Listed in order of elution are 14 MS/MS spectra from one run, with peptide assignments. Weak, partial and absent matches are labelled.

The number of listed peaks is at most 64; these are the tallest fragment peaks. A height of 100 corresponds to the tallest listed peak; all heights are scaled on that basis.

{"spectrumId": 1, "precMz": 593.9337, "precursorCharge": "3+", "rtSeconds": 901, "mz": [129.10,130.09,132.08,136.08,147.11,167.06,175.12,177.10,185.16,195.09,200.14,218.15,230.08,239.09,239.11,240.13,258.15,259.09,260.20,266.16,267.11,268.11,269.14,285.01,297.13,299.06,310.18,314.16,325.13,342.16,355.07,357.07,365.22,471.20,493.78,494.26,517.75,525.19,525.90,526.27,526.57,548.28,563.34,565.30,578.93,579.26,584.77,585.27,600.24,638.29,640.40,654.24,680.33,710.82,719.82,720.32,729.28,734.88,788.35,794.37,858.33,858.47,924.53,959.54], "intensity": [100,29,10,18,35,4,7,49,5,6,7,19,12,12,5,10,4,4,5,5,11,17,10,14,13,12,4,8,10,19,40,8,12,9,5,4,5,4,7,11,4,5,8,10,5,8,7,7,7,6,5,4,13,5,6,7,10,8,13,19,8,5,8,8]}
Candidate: [Carbamidomethyl]-FHEEEEKNDAEFAK
Certainty: 0.85
Next best: none found
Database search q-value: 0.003
Annotation: 147.11 -> y1, 218.15 -> y2, 365.22 -> y3, 494.26 -> y4, 565.30 -> y5, 680.33 -> y6, 794.37 -> y7, 719.82 -> y12++, 788.35 -> y13++, 525.90 -> y13+++, 342.16 -> b2, 471.20 -> b3, 600.24 -> b4, 729.28 -> b5, 858.33 -> b6, 129.10 -> y1-H2O, 130.09 -> y1-NH3, 200.14 -> y2-H2O, 710.82 -> y12-H2O++, 177.10 -> a1, 314.16 -> a2, 525.19 -> internal HEEE, 720.32 -> y12++ iso1

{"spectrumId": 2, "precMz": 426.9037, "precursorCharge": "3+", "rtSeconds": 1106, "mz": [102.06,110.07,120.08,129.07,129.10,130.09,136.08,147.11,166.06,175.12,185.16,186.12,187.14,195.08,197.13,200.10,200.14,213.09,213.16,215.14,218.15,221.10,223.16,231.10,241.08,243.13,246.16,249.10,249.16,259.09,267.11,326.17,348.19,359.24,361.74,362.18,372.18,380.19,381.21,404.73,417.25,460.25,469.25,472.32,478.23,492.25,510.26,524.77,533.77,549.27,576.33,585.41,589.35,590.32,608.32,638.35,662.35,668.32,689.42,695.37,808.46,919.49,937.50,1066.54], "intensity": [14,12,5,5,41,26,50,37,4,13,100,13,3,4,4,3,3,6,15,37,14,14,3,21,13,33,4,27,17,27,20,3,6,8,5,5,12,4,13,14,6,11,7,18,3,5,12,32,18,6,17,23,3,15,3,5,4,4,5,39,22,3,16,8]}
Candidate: no reliable match

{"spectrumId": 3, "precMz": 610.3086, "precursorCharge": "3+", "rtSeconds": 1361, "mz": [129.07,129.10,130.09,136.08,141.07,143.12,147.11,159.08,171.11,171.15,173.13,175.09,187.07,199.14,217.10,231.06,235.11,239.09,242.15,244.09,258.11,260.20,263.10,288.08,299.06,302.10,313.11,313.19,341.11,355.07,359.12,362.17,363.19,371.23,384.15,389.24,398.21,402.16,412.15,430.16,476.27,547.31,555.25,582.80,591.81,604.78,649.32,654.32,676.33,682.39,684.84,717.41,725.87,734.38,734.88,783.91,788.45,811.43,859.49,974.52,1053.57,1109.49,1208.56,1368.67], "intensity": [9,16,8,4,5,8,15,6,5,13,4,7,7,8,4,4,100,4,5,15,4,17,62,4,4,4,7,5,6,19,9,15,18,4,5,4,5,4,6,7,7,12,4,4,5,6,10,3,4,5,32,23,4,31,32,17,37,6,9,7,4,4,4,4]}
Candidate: DFVVADENKEH[Carbamidomethyl]VEIK
Certainty: 0.70
Next best: none found
Annotation: 147.11 -> y1, 260.20 -> y2, 389.24 -> y3, 682.39 -> y5, 811.43 -> y6, 1053.57 -> y8, 591.81 -> y9++, 649.32 -> y10++, 1368.67 -> y11, 684.84 -> y11++, 734.38 -> y12++, 783.91 -> y13++, 263.10 -> b2, 362.17 -> b3, 129.10 -> y1-H2O, 130.09 -> y1-NH3, 371.23 -> y3-H2O, 582.80 -> y9-H2O++, 676.33 -> y11-NH3++, 725.87 -> y12-NH3++, 235.11 -> a2, 143.12 -> internal VA-CO, 159.08 -> internal AD-CO, 171.11 -> internal VA, 171.15 -> internal VV-CO, 187.07 -> internal AD, 199.14 -> internal VV, 244.09 -> internal EN, 341.11 -> internal DEN-H2O, 359.12 -> internal DEN, 430.16 -> internal ADEN, 734.88 -> y12++ iso1

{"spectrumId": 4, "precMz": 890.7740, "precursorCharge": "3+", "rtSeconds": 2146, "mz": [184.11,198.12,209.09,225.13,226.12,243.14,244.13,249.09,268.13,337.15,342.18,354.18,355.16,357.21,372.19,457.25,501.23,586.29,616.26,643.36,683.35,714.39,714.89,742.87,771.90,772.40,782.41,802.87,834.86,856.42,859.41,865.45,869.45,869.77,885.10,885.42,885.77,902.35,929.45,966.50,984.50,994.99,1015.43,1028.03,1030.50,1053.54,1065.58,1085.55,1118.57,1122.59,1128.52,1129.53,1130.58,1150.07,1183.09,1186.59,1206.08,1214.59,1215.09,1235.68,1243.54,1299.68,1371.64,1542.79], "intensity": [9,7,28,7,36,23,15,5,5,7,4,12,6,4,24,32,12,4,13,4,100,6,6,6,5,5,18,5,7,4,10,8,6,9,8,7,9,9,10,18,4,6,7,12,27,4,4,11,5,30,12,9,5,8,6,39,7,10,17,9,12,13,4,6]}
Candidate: NKEEN[Deamidated]GNDLIDKIGVTM[Oxidation]VPEGPAGR
Certainty: 0.99
Next best: none found
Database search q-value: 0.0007
Annotation: 457.25 -> y5, 586.29 -> y6, 683.35 -> y7, 342.18 -> y7++, 782.41 -> y8, 929.45 -> y9, 1030.50 -> y10, 1186.59 -> y12, 1299.68 -> y13, 714.39 -> y14++, 1542.79 -> y15, 771.90 -> y15++, 1028.03 -> y20++, 1085.55 -> y21++, 1150.07 -> y22++, 1214.59 -> y23++, 243.14 -> b2, 372.19 -> b3, 501.23 -> b4, 616.26 -> b5, 902.35 -> b8, 1015.43 -> b9, 1128.52 -> b10, 1243.54 -> b11, 1371.64 -> b12, 742.87 -> b13++, 865.45 -> y9-CH4SO, 966.50 -> y10-CH4SO, 1122.59 -> y12-CH4SO, 1235.68 -> y13-CH4SO, 1053.54 -> y21-CH4SO++, 225.13 -> b2-H2O, 226.12 -> b2-NH3, 354.18 -> b3-H2O, 355.16 -> b3-NH3, 885.10 -> p-NH3+++, 244.13 -> internal DK, 249.09 -> internal TM[Oxidation], 357.21 -> internal IDK, 714.89 -> y14++ iso1, 772.40 -> y15++ iso1, 1215.09 -> y23++ iso1

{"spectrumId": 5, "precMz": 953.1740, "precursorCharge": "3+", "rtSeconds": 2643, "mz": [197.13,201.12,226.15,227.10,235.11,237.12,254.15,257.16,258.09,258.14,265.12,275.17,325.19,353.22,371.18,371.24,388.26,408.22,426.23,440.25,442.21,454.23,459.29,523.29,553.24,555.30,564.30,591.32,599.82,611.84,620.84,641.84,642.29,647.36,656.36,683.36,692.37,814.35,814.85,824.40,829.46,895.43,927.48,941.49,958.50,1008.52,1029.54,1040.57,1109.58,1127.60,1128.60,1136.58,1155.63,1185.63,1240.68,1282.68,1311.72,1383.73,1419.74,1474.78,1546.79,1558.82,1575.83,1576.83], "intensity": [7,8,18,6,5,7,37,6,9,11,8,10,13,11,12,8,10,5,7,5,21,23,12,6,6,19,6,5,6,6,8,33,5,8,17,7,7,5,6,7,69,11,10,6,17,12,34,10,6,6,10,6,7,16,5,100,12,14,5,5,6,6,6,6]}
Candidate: [Carbamidomethyl]-VPVSTKEELSLAYTPGVAEPC[Carbamidomethyl]LAIQK
Certainty: 0.55
Next best: none found
Annotation: 275.17 -> y2, 388.26 -> y3, 459.29 -> y4, 829.46 -> y7, 958.50 -> y8, 1029.54 -> y9, 1128.60 -> y10, 1185.63 -> y11, 1282.68 -> y12, 641.84 -> y12++, 1383.73 -> y13, 692.37 -> y13++, 1546.79 -> y14, 254.15 -> b2, 353.22 -> b3, 440.25 -> b4, 927.48 -> b8, 1040.57 -> b9, 1127.60 -> b10, 564.30 -> b10++, 1240.68 -> b11, 620.84 -> b11++, 1311.72 -> b12, 656.36 -> b12++, 1474.78 -> b13, 1575.83 -> b14, 257.16 -> y2-H2O, 258.14 -> y2-NH3, 683.36 -> y13-H2O++, 523.29 -> b5-H2O, 1109.58 -> b10-H2O, 555.30 -> b10-H2O++, 611.84 -> b11-H2O++, 647.36 -> b12-H2O++, 226.15 -> a2, 197.13 -> internal PV, 201.12 -> internal LS, 227.10 -> internal EP, 235.11 -> internal AY, 237.12 -> internal YT-CO, 258.09 -> internal PC[Carbamidomethyl], 265.12 -> internal YT, 325.19 -> internal PGVA, 371.18 -> internal PC[Carbamidomethyl]L, 442.21 -> internal PC[Carbamidomethyl]LA, 454.23 -> internal PGVAE, 1576.83 -> b14 iso1

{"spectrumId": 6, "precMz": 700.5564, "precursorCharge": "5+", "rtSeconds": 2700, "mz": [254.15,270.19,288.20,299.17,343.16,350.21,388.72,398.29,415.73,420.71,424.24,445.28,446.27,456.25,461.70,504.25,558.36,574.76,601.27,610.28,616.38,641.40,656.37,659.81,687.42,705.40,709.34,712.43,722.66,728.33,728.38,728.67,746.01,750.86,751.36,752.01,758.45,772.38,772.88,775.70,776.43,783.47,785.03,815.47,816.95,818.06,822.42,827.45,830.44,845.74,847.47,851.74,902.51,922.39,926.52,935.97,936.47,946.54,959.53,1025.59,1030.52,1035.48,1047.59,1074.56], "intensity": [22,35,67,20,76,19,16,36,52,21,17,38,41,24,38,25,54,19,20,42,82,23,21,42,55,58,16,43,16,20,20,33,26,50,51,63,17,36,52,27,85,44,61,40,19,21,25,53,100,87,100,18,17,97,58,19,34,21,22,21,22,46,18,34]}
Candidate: RLKEEC[Trioxidation]DIPIFHDDQHGTAVVTVAAM[Oxidation]INALK
Certainty: 0.85
Next best: none found
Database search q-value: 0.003
Annotation: 445.28 -> y4, 558.36 -> y5, 705.40 -> y6, 776.43 -> y7, 388.72 -> y7++, 847.47 -> y8, 424.24 -> y8++, 946.54 -> y9, 1047.59 -> y10, 270.19 -> b2, 398.29 -> b3, 656.37 -> b5, 922.39 -> b7, 461.70 -> b7++, 1035.48 -> b8, 728.33 -> b18+++, 752.01 -> b19+++, 785.03 -> b20+++, 818.06 -> b21+++, 851.74 -> b22+++, 641.40 -> y6-CH4SO, 712.43 -> y7-CH4SO, 783.47 -> y8-CH4SO, 830.44 -> y8-NH3, 415.73 -> y8-NH3++, 299.17 -> internal INA, 728.67 -> b18+++ iso1

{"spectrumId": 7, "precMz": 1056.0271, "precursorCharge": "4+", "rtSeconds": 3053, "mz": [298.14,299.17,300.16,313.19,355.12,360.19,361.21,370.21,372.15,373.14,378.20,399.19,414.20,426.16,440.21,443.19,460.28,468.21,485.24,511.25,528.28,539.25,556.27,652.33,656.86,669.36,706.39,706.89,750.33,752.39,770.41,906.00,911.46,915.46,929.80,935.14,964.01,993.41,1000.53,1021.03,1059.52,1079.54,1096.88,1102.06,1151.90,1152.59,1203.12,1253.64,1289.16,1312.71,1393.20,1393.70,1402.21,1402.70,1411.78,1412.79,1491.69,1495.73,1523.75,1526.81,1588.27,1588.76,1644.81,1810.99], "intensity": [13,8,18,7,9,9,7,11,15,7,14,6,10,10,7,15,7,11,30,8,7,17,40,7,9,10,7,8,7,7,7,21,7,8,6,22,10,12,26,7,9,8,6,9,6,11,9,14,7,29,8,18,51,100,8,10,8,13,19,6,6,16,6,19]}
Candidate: DAINAAITYLEGGEPEATTTYNN[Deamidated]GVKDVPSKPSEVQVVDK
Certainty: 0.80
Next best: DAINAAITYLEGGEPEATTTYN[Deamidated]NGVKDVPSKPSEVQVVDK 0.15
The fragments leave the site open.
Annotation for the first candidate: 361.21 -> y3, 460.28 -> y4, 1000.53 -> y9, 1312.71 -> y12, 656.86 -> y12++, 1411.78 -> y13, 706.39 -> y13++, 1526.81 -> y14, 1810.99 -> y17, 906.00 -> y17++, 1102.06 -> y20++, 1152.59 -> y21++, 1203.12 -> y22++, 1253.64 -> y23++, 1289.16 -> y24++, 1402.21 -> y26++, 935.14 -> y26+++, 1523.75 -> y29++, 1588.27 -> y30++, 1096.88 -> y31+++, 300.16 -> b3, 414.20 -> b4, 485.24 -> b5, 556.27 -> b6, 669.36 -> b7, 770.41 -> b8, 1393.20 -> y26-H2O++, 1393.70 -> y26-NH3++, 468.21 -> b5-NH3, 539.25 -> b6-NH3, 652.33 -> b7-NH3, 752.39 -> b8-H2O, 915.46 -> b9-H2O, 528.28 -> a6, 298.14 -> internal PEA, 299.17 -> internal AIN, 313.19 -> internal PSK, 360.19 -> internal ITY-H2O, 370.21 -> internal AINA, 373.14 -> internal EGGE, 378.20 -> internal ITY, 399.19 -> internal PEAT, 706.89 -> y13++ iso1, 1402.70 -> y26++ iso1, 1412.79 -> y13 iso1, 1588.76 -> y30++ iso1

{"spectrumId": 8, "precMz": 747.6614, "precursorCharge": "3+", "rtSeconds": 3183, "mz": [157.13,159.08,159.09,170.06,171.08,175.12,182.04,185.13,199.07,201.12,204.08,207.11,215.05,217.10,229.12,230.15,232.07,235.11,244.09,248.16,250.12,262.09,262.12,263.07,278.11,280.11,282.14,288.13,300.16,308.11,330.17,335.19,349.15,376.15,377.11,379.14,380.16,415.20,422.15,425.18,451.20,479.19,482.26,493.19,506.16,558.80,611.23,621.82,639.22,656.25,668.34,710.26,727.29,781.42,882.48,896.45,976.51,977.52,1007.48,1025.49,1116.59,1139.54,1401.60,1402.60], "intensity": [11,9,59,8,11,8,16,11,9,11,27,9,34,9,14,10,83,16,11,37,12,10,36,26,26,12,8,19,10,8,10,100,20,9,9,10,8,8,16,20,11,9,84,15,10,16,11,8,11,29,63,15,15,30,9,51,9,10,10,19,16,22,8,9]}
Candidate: AC[Carbamidomethyl]FNYALDM[Oxidation]NQ[Deamidated]DLWFSTK
Certainty: 0.95
Next best: none found
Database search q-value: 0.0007
Annotation: 248.16 -> y2, 335.19 -> y3, 482.26 -> y4, 668.34 -> y5, 781.42 -> y6, 896.45 -> y7, 1025.49 -> y8, 1139.54 -> y9, 1401.60 -> y11, 232.07 -> b2, 379.14 -> b3, 493.19 -> b4, 656.25 -> b5, 727.29 -> b6, 230.15 -> y2-H2O, 1007.48 -> y8-H2O, 639.22 -> b5-NH3, 710.26 -> b6-NH3, 204.08 -> a2, 157.13 -> internal AL-CO, 185.13 -> internal AL, 201.12 -> internal LD-CO, 207.11 -> internal YA-CO, 229.12 -> internal LD, 235.11 -> internal YA, 244.09 -> internal NQ[Deamidated], 250.12 -> internal NY-CO, 262.09 -> internal M[Oxidation]N, 262.12 -> internal FN, 263.07 -> internal DM[Oxidation], 278.11 -> internal NY, 280.11 -> internal C[Carbamidomethyl]F-CO, 300.16 -> internal ALD, 308.11 -> internal C[Carbamidomethyl]F, 349.15 -> internal NYA, 376.15 -> internal LDM[Oxidation], 377.11 -> internal DM[Oxidation]N, 415.20 -> internal DLW, 422.15 -> internal C[Carbamidomethyl]FN, 425.18 -> internal FNY, 506.16 -> internal DM[Oxidation]NQ[Deamidated], 1402.60 -> y11 iso1

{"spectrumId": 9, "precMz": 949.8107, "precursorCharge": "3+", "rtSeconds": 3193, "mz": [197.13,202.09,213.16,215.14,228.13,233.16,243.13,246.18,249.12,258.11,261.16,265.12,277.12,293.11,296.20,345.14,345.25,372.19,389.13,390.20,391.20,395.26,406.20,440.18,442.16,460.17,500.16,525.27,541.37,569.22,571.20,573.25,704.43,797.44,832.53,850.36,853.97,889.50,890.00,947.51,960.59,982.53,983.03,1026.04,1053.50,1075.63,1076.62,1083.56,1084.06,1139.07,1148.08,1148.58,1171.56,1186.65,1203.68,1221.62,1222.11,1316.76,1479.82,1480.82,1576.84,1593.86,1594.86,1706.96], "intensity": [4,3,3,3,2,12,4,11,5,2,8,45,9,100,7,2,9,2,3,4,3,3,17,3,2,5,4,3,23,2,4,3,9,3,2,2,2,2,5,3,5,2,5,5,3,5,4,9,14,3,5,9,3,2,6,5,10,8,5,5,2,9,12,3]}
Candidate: YEIFEN[Deamidated]SADAINYLQDQKYPVVVK
Certainty: 0.98
Next best: none found
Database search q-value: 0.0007
Annotation: 246.18 -> y2, 345.25 -> y3, 541.37 -> y5, 704.43 -> y6, 832.53 -> y7, 960.59 -> y8, 1203.68 -> y10, 1316.76 -> y11, 1479.82 -> y12, 1593.86 -> y13, 797.44 -> y13++, 1706.96 -> y14, 853.97 -> y14++, 889.50 -> y15++, 982.53 -> y17++, 1026.04 -> y18++, 1083.56 -> y19++, 1148.08 -> y20++, 1221.62 -> y21++, 293.11 -> b2, 406.20 -> b3, 1186.65 -> y10-NH3, 1576.84 -> y13-NH3, 1139.07 -> y20-H2O++, 265.12 -> a2, 197.13 -> internal PV, 215.14 -> internal EI-CO, 228.13 -> internal IN, 233.16 -> internal IF-CO, 243.13 -> internal EI, 249.12 -> internal FE-CO, 258.11 -> internal ADA, 261.16 -> internal IF, 277.12 -> internal FE, 296.20 -> internal PVV, 345.14 -> internal SADA, 372.19 -> internal EIF-H2O, 389.13 -> internal N[Deamidated]SAD, 390.20 -> internal EIF, 391.20 -> internal INY, 395.26 -> internal PVVV, 890.00 -> y15++ iso1, 1084.06 -> y19++ iso1, 1148.58 -> y20++ iso1, 1222.11 -> y21++ iso1, 1480.82 -> y12 iso1, 1594.86 -> y13 iso1

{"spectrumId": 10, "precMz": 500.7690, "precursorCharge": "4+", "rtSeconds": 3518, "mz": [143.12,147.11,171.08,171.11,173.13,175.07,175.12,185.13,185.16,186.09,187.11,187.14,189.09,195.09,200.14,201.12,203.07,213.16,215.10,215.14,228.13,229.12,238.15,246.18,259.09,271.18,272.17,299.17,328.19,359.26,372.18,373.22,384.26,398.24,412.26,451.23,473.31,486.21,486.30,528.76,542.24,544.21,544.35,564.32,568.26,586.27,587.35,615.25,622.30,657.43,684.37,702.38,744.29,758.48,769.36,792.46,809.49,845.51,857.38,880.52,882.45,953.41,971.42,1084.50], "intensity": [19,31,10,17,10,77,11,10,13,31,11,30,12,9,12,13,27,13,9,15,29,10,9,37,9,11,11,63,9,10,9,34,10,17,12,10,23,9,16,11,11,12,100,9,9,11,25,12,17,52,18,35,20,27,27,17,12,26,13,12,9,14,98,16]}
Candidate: DSFGHAQ[Deamidated]LGGLASTLANIVK
Certainty: 0.99
Next best: none found
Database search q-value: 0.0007
Annotation: 147.11 -> y1, 246.18 -> y2, 359.26 -> y3, 473.31 -> y4, 544.35 -> y5, 657.43 -> y6, 758.48 -> y7, 845.51 -> y8, 203.07 -> b2, 544.21 -> b5, 615.25 -> b6, 744.29 -> b7, 857.38 -> b8, 971.42 -> b10, 486.21 -> b10++, 1084.50 -> b11, 953.41 -> b10-H2O, 175.07 -> a2, 143.12 -> internal LG-CO, 171.08 -> internal ST-H2O, 171.11 -> internal LG, 185.13 -> internal LA, 185.16 -> internal IV-CO, 186.09 -> internal AN, 187.14 -> internal TL-CO, 189.09 -> internal ST, 195.09 -> internal GH, 200.14 -> internal NI-CO, 213.16 -> internal IV, 215.14 -> internal TL, 228.13 -> internal NI, 299.17 -> internal LAN, 398.24 -> internal ANIV, 412.26 -> internal LANI, 451.23 -> internal HAQ[Deamidated]L

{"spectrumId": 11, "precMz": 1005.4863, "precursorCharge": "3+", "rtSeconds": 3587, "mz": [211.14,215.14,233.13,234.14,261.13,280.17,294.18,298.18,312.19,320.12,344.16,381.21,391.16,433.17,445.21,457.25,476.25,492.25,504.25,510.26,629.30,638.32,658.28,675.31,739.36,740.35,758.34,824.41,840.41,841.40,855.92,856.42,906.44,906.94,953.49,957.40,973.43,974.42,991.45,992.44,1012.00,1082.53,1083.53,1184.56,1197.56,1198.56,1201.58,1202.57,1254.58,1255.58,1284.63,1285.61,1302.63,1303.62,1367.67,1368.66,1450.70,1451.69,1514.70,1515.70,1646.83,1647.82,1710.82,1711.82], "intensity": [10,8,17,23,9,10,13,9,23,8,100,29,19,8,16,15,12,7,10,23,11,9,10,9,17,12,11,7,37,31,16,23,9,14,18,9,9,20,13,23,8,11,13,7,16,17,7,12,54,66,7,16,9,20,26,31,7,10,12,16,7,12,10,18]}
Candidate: AGFDLGNSQ[Deamidated]TPITPVM[Oxidation]IGDEITTQEFSK as its M+1 isotope
Certainty: 0.65
Next best: AGFDLGNSQTPITPVM[Oxidation]IGDEITTQ[Deamidated]EFSK as its M+1 isotope 0.25
Annotation for the first candidate: 234.14 -> y2, 381.21 -> y3, 510.26 -> y4, 638.32 -> y5, 739.36 -> y6, 840.41 -> y7, 953.49 -> y8, 1082.53 -> y9, 1197.56 -> y10, 1254.58 -> y11, 1367.67 -> y12, 1514.70 -> y13, 1710.82 -> y15, 855.92 -> y15++, 906.44 -> y16++, 391.16 -> b4, 504.25 -> b5, 675.31 -> b7, 992.44 -> b10, 1202.57 -> b12, 1303.62 -> b13, 492.25 -> y4-H2O, 1450.70 -> y13-CH4SO, 1646.83 -> y15-CH4SO, 658.28 -> b7-NH3, 974.42 -> b10-H2O, 1184.56 -> b12-H2O, 1285.61 -> b13-H2O, 476.25 -> a5, 211.14 -> internal PI, 215.14 -> internal IT, 233.13 -> internal M[Oxidation]I-CO, 261.13 -> internal M[Oxidation]I, 280.17 -> internal TPV-H2O, 294.18 -> internal TPI-H2O, 298.18 -> internal TPV, 312.19 -> internal TPI, 320.12 -> internal GFD, 344.16 -> internal PVM[Oxidation], 433.17 -> internal M[Oxidation]IGD, 445.21 -> internal TPVM[Oxidation], 457.25 -> internal PVM[Oxidation]I, 629.30 -> internal PVM[Oxidation]IGD, 856.42 -> y15++ iso1, 906.94 -> y16++ iso1, 1198.56 -> y10 iso1, 1255.58 -> y11 iso1, 1368.66 -> y12 iso1, 1451.69 -> y13-CH4SO iso1, 1515.70 -> y13 iso1, 1647.82 -> y15-CH4SO iso1, 1711.82 -> y15 iso1

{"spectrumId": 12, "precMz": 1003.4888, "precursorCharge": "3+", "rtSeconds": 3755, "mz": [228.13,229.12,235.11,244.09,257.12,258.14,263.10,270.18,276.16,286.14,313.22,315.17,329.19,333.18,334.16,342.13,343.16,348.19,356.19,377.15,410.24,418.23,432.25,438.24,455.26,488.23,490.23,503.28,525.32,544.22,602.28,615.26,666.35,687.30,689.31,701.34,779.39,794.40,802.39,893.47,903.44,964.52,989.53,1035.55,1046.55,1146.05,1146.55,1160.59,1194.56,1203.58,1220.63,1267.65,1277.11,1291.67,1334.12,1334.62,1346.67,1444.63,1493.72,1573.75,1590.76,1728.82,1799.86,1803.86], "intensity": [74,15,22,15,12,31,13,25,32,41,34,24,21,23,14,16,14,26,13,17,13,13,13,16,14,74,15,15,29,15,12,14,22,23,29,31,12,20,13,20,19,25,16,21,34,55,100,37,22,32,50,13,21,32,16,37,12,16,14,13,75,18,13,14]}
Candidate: C[Carbamidomethyl]AAHVASLTDVN[Deamidated]EAYLAGQAAVQYAVEGK as its M+1 isotope
Certainty: 0.85
Next best: C[Carbamidomethyl]AAHVASLTDVNEAYLAGQAAVQYAVEGK as its M+2 isotope 0.05
The extra dalton could be deamidation or an isotope peak.
Annotation for the first candidate: 333.18 -> y3, 432.25 -> y4, 503.28 -> y5, 666.35 -> y6, 794.40 -> y7, 893.47 -> y8, 964.52 -> y9, 1035.55 -> y10, 1220.63 -> y12, 1291.67 -> y13, 315.17 -> y3-H2O, 438.24 -> y8-H2O++

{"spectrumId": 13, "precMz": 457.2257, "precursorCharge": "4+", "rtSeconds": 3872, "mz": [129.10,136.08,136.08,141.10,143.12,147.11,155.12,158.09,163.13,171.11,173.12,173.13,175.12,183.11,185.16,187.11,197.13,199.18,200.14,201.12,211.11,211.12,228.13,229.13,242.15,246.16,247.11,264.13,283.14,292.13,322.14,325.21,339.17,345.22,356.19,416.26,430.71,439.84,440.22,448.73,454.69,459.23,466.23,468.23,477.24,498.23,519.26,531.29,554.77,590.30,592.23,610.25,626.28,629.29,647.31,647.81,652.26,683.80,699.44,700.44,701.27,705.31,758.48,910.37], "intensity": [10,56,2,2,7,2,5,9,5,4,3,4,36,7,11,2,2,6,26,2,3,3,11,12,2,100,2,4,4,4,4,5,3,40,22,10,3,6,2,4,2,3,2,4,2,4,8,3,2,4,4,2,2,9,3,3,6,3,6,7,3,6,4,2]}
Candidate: NLQYFYTLIDDAVAR plus an aluminium ion in place of three protons (+23.958 Da), site not determined
Certainty: 0.90
Next best: none found
Annotation: 175.12 -> y1, 246.16 -> y2, 345.22 -> y3, 173.12 -> y3++, 416.26 -> y4, 531.29 -> y5, 448.73 -> y8++, 228.13 -> b2, 356.19 -> b3, 519.26 -> b4, 158.09 -> y1-NH3, 229.13 -> y2-NH3, 652.26 -> y6-H2O, 211.11 -> b2-NH3, 339.17 -> b3-NH3, 200.14 -> a2, 143.12 -> internal AV-CO, 171.11 -> internal AV, 242.15 -> internal LQ, 264.13 -> internal QY-CO, 292.13 -> internal QY, 136.08 -> imm Y

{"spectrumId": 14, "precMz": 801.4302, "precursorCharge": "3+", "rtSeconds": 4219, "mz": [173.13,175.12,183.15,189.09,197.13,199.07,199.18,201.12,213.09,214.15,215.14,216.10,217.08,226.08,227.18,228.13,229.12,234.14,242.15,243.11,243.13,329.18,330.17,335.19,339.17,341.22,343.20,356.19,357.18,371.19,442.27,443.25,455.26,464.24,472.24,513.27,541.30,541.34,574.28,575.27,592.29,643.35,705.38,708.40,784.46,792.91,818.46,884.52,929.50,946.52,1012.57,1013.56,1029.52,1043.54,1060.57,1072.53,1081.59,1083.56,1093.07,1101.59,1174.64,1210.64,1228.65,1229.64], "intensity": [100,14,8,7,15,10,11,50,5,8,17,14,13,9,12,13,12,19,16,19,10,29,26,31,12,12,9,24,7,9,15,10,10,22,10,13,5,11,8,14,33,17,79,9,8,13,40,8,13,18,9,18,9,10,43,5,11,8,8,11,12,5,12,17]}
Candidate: TVQIVKDVESQ[Deamidated]IN[Deamidated]QILQETSK
Certainty: 0.50
Next best: TVQIVKDVESQ[Deamidated]INQILQETSK as its M+1 isotope 0.35; TVQ[Deamidated]IVKDVESQ[Deamidated]INQILQETSK 0.05
Annotation for the first candidate: 234.14 -> y2, 335.19 -> y3, 464.24 -> y4, 592.29 -> y5, 705.38 -> y6, 818.46 -> y7, 946.52 -> y8, 1101.59 -> y19++, 201.12 -> b2, 329.18 -> b3, 442.27 -> b4, 541.34 -> b5, 784.46 -> b7, 1012.57 -> b9, 1228.65 -> b11, 792.91 -> b14++, 574.28 -> y5-H2O, 575.27 -> y5-NH3, 929.50 -> y8-NH3, 1043.54 -> y9-H2O, 1093.07 -> y19-NH3++, 1081.59 -> b10-H2O, 541.30 -> b10-H2O++, 1210.64 -> b11-H2O, 173.13 -> a2, 189.09 -> internal TS, 199.07 -> internal ES-H2O, 199.18 -> internal IL-CO, 214.15 -> internal QI-CO, 215.14 -> internal Q[Deamidated]I-CO, 217.08 -> internal ES, 227.18 -> internal IL, 228.13 -> internal VQ, 229.12 -> internal VE, 242.15 -> internal QI, 243.13 -> internal Q[Deamidated]I, 330.17 -> internal SQ[Deamidated]I, 341.22 -> internal VQI, 343.20 -> internal VKD, 357.18 -> internal IN[Deamidated]Q, 371.19 -> internal LQE, 472.24 -> internal KDVE

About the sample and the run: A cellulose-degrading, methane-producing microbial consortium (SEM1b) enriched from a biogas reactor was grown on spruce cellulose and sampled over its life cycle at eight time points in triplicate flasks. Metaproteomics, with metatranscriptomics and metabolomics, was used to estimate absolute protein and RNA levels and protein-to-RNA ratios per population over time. The protease here was trypsin. Acquired on Q Exactive with HCD.